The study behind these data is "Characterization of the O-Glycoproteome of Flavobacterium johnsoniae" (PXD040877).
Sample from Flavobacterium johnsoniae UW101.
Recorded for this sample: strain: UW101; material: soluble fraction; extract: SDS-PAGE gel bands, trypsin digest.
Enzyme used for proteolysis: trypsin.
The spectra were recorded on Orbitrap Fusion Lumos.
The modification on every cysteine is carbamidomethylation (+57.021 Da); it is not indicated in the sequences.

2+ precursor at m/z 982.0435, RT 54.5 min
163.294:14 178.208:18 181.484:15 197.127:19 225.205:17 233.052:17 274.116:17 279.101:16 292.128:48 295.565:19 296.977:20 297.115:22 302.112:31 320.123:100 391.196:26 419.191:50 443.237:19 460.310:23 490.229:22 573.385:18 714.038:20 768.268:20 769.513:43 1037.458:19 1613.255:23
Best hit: (+42.01)-NYVAFAAGSGITPVLSILK (confidence 0.40)
Ions assigned:
163.294 14 ?
178.208 18 ?
181.484 15 ?
197.127 19 internal-PV
225.205 17 ?
233.052 17 ?
274.116 17 ?
279.101 16 ?
292.128 48 a2
295.565 19 ?
296.977 20 ?
297.115 22 ?
302.112 31 b2-H2O
320.123 100 b2
391.196 26 a3
419.191 50 b3
443.237 19 ?
460.310 23 y4
490.229 22 b4
573.385 18 ?
714.038 20 ?
768.268 20 ?
769.513 43 y7
1037.458 19 ?
1613.255 23 ?